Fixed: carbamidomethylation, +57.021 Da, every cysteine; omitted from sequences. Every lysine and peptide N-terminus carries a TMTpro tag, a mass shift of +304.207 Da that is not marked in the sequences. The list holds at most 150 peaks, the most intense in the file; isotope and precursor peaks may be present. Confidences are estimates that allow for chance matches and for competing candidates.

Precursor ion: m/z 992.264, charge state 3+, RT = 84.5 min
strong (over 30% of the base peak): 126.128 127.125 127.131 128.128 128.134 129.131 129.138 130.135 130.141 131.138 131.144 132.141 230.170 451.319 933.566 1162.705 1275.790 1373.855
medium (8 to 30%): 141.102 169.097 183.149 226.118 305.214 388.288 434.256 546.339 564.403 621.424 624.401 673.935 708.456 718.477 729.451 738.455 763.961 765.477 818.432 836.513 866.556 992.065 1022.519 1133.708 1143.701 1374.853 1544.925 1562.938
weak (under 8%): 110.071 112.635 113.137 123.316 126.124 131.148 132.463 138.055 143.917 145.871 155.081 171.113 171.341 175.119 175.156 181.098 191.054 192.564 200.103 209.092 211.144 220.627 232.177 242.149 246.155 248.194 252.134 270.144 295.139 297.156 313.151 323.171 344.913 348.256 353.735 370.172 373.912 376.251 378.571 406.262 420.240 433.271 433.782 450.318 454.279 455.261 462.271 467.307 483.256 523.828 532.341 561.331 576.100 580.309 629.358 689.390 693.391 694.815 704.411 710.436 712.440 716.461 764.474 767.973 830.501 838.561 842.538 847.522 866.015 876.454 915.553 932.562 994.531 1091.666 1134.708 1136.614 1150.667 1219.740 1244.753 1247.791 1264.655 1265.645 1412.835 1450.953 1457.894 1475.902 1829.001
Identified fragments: 451.319 is y(1) +K | 564.403 is y(2) +I | 621.424 is y(3) +G | 708.456 is y(4) +S | 765.477 is y(5) +G | 836.513 is y(6) +A | 933.566 is y(7) +P | 523.828 is y(8)²⁺ +L | 1143.701 is y(9) +P | 1244.753 is y(10) +T | 1412.835 is y(12) +PA | 434.256 is b(1) +E | 866.556 is b(2) +K | 433.782 is b(2)²⁺ | 1091.666 is b(4) +PQ | 546.339 is b(4)²⁺ | 1162.705 is b(5) +A | 1275.790 is b(6) +L | 1475.902 is b(8) +VT | 738.455 is b(8)²⁺ | 1562.938 is b(9) +S | 830.501 is b(10)²⁺ +P | 866.015 is b(11)²⁺ +A | 915.553 is y(7)-H2O | 1457.894 is b(8)-H2O | 729.451 is b(8)-H2O²⁺ | 1544.925 is b(9)-H2O | 406.262 is a(1) | 838.561 is a(2) | 1134.708 is a(5) | 1247.791 is a(6) | 141.102 is internal PA-CO | 169.097 is internal PA | 171.113 is internal GI | 183.149 is internal PL-CO | 200.103 is internal QA | 211.144 is internal PL | 226.118 is internal PQ | 252.134 is internal PAT-H2O | 270.144 is internal PAT | 297.156 is internal PQA | 313.151 is internal PAGS | 370.172 is internal PAGSG | 483.256 is internal PAGSGI | 305.214 is cleaved tag | 126.124 is tag reporter | 126.128 is tag reporter | 127.125 is tag reporter | 127.131 is tag reporter | 128.128 is tag reporter | 128.134 is tag reporter | 129.131 is tag reporter | 129.138 is tag reporter | 130.135 is tag reporter | 130.141 is tag reporter | 131.138 is tag reporter | 131.144 is tag reporter | 131.148 is tag reporter | 132.141 is tag reporter
Sequence: EKPQALVTSPATPLPAGSGIK, probability 99%
Formula: C116[13C]21H231N27[15N]6O38; Share of listed intensity explained: 79%; Bonds covered: 18 of 20; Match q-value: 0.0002; Organism: Mus musculus

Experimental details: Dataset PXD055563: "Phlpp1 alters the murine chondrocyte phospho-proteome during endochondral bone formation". The sample is from Mus musculus. Sample conditions: material: chondrocytes; extract: total protein (unenriched); fraction: 02. The digesting enzyme was trypsin. The spectra were recorded on Orbitrap Fusion Lumos.